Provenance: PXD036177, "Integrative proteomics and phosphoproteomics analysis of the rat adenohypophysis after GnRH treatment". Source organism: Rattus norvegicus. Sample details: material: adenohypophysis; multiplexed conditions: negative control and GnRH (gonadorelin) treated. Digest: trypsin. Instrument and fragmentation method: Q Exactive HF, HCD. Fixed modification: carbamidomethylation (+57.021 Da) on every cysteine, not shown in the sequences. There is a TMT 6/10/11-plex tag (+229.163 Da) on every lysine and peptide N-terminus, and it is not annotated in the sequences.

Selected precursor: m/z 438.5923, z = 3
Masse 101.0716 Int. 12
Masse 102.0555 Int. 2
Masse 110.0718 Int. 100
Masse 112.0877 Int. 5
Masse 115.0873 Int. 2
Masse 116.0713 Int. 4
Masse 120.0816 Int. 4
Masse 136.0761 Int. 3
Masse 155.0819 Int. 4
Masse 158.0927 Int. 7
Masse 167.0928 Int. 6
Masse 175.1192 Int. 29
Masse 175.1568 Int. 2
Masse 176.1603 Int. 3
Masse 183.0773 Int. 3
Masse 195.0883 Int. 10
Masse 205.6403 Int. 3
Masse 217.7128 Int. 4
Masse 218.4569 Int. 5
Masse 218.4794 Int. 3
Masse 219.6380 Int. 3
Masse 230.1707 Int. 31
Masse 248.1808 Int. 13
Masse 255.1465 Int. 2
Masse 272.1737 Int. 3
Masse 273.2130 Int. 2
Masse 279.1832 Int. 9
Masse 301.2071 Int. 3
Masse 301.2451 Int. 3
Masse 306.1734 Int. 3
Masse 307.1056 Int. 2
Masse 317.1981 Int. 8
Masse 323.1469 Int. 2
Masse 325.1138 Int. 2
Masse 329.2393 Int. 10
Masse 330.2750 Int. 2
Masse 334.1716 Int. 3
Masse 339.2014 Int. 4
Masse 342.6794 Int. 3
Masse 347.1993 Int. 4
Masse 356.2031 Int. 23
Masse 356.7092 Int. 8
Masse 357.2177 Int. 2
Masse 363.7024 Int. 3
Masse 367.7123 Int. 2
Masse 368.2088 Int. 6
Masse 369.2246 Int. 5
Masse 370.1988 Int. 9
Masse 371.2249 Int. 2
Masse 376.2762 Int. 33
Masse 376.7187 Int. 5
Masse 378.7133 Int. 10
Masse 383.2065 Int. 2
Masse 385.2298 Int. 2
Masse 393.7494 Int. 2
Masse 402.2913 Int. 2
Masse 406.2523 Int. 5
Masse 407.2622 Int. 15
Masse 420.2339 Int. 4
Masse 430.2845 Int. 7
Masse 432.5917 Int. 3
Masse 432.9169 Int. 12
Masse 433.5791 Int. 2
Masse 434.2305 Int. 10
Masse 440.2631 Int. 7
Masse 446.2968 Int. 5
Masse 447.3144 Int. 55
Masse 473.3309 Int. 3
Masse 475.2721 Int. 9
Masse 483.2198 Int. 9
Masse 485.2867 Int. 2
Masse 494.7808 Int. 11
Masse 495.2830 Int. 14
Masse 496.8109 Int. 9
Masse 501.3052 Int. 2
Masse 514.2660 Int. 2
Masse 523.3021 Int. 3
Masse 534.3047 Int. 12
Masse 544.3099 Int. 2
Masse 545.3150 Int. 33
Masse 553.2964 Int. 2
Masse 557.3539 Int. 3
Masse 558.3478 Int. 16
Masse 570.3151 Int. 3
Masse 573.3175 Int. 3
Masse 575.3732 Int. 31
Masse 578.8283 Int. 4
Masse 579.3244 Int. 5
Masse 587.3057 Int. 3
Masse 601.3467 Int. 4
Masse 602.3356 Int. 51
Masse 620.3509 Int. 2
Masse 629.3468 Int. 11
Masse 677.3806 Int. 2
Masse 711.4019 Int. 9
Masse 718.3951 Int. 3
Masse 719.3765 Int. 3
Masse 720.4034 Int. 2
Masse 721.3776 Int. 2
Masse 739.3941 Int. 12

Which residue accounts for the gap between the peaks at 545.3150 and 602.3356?
It works out to 57.0206, which fits glycine (G) (residue mass 57.0215).

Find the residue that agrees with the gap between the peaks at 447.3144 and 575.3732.
For a gap of 128.0588, the match is glutamine (Q), with residue mass 128.0586.

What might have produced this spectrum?
SIN(+0.98)GHQAK
Match probability: 99%

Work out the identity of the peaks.
m/z 376.28: y1
m/z 447.31: y2
m/z 575.37: y3
m/z 385.23: y5^2+
m/z 317.20: b1
m/z 430.28: b2
m/z 545.32: b3
m/z 602.34: b4
m/z 739.39: b5
m/z 370.20: b5^2+
m/z 434.23: b6^2+
m/z 558.35: y3-17
m/z 376.72: y5-17^2+
m/z 721.38: b5-18
m/z 402.29: a2
m/z 711.40: a5
m/z 432.59: precursor-18^3+
m/z 432.92: precursor-17^3+
m/z 167.09: GH-28 internal
m/z 195.09: GH internal
m/z 323.15: GHQ internal
m/z 101.07: imm. Q
m/z 110.07: imm. H
m/z 230.17: whole tag

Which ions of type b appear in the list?
b1, b2, b3, b4, b5 and b6.